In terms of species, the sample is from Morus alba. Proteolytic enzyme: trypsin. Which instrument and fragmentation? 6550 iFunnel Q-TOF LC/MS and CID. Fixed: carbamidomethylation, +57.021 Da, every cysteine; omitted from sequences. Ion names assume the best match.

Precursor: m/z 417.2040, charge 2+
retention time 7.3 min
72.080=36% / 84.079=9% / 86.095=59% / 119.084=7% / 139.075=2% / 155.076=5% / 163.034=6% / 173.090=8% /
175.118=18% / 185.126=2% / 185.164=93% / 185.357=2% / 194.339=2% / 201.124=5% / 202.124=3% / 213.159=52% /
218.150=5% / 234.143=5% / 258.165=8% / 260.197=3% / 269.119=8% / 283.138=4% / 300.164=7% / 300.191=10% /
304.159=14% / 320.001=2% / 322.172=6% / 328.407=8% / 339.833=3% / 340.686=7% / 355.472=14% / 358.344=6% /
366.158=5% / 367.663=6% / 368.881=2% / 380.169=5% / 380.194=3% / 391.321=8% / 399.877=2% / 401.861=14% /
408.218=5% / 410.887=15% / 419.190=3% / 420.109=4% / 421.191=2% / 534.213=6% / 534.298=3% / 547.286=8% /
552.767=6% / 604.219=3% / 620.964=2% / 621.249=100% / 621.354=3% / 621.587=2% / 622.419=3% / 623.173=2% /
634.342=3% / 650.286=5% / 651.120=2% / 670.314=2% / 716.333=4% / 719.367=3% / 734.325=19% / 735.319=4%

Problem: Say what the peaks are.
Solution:
175.118 y1 +R
304.159 y2 +E
419.190 y3 +D
534.213 y4 +D
621.249 y5 +S
734.325 y6 +I
367.663 y6(2+)
213.159 b2 +VI
300.191 b3 +S
604.219 y5-17
185.164 a2
201.124 internal IS
72.080 imm V
86.095 imm L/I

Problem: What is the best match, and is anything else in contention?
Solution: VISDDER
Confidence: 99%
Also possible: none in contention

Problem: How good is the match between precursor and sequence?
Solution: Calc. m/z 417.2036, error +0.9 ppm.

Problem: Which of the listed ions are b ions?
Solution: b2 and b3.

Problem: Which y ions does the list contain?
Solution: y1, y2, y3, y4, y5 and y6.